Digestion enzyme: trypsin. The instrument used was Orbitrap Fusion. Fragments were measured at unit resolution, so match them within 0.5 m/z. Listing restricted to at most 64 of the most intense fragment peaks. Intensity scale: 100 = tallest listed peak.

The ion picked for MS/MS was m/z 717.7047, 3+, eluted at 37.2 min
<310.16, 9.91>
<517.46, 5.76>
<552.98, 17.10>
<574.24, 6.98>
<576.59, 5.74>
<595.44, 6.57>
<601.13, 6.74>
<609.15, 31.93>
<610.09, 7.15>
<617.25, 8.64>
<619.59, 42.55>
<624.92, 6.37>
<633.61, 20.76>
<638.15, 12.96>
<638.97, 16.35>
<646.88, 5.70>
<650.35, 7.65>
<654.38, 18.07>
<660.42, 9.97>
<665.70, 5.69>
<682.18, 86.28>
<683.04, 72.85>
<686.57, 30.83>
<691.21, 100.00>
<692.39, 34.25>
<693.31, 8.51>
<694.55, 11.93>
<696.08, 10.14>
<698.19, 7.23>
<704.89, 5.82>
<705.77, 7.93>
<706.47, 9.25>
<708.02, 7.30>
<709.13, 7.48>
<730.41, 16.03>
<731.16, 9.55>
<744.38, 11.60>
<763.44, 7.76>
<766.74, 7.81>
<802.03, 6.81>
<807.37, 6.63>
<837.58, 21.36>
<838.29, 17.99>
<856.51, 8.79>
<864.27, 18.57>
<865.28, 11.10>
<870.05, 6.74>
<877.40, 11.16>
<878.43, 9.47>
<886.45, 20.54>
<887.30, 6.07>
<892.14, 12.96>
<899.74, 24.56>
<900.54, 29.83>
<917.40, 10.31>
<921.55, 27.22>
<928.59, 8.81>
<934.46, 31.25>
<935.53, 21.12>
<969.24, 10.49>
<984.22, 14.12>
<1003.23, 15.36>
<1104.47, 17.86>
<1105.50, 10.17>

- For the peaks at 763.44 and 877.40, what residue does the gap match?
  Observed difference: 113.96. Matching residue: asparagine (N). Residue mass: 114.04.

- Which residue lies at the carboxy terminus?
  Lysine, K.

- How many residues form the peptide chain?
  The peptide has 21 residues.

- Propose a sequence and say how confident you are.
  ALDDDSVGIFAIGNAPTALYK
Match confidence: confident, 99%
Runners-up: none

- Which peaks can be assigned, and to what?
  * 310.16 = y2+
* 517.46 = b10++
* 552.98 = b11++
* 595.44 = y5+
* 609.15 = b12++
* 617.25 = b6+
* 633.61 = y12++
* 638.15 = b13++
* 698.19 = b7-H2O+
* 730.41 = b15++
* 763.44 = y7+
* 877.40 = y8+
* 886.45 = b9+
* 887.30 = b9+ M+1
* 917.40 = y9-NH3+ or y18-H2O++
* 921.55 = b19++
* 934.46 = y9+
* 935.53 = y9+ M+1
* 984.22 = y19++
* 1003.23 = b20++
* 1104.47 = b11+
* 1105.50 = b11+ M+1

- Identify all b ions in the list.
  b6, b9, b10, b11, b12, b13, b15, b19 and b20.

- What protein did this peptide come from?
  Precorrin-8X methylmutase (cbiC, A0AAC9QV06), residues 123 to 143.

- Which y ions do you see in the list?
  y2, y5, y7, y8, y9, y12 and y19.

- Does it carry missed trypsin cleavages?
  It has none.